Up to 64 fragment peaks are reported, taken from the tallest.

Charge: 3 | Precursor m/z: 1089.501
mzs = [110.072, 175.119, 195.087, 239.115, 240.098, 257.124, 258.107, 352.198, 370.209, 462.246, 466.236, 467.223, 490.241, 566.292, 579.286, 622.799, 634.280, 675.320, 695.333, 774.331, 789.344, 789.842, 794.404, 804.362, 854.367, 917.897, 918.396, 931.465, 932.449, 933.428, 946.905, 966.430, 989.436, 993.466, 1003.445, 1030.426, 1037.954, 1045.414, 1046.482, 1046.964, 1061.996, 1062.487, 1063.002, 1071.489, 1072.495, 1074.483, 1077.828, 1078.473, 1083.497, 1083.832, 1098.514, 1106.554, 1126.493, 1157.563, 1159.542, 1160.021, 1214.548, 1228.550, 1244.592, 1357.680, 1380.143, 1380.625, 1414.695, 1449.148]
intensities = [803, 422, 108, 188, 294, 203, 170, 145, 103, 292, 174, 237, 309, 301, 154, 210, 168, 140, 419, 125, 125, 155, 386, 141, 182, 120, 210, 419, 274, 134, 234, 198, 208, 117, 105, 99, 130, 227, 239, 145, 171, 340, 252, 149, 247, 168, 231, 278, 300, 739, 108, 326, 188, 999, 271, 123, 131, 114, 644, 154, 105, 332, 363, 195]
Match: QQLHGQ[Deamidated]EQGHHGQEEQGLSPEHVEVYER
ID confidence: 0.30
Competing matches: QQLHGQEQGHHGQ[Deamidated]EEQGLSPEHVEVYER (prob. 0.20); QQLHGQEQ[Deamidated]GHHGQEEQGLSPEHVEVYER (prob. 0.20); QQLHGQEQGHHGQEEQ[Deamidated]GLSPEHVEVYER (prob. 0.10)
From protein: Protamine-2 (PRM2, P04554) | Residues: 19-46
Fragment assignments (best match):
175.119,y1
467.223,y3
566.292,y4
695.333,y5
794.404,y6
931.465,y7
466.236,y7^2+
1157.563,y9
579.286,y9^2+
1244.592,y10
622.799,y10^2+
1357.680,y11
1414.695,y12
993.466,y17^2+
1061.996,y18^2+
1380.625,y24^2+
1449.148,y25^2+
966.430,y25^3+
257.124,b2
370.209,b3
1214.548,y21-17^2+
239.115,b2-18
240.098,b2-17
352.198,b3-18
490.241,b4-17
675.320,b6-18
804.362,b7-18
989.436,b9-18
1126.493,b10-18
789.344,b14-18^2+
789.842,b14-17^2+
854.367,b15-17^2+
917.897,b16-18^2+
918.396,b16-17^2+
946.905,b17-17^2+
1003.445,b18-17^2+
1046.964,b19-17^2+
1083.497,parent-18^3+
1083.832,parent-17^3+
195.087,internal-HG
258.107,internal-EQ
110.072,imm H

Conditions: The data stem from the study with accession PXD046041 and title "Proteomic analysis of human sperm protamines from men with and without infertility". Taxon: Homo sapiens. Experimental condition: material: sperm; extract: acid-extracted protamines, gel bands of protamine 1 and 2. Proteins were proteolysed with trypsin. Spectra were acquired on Orbitrap Fusion Lumos.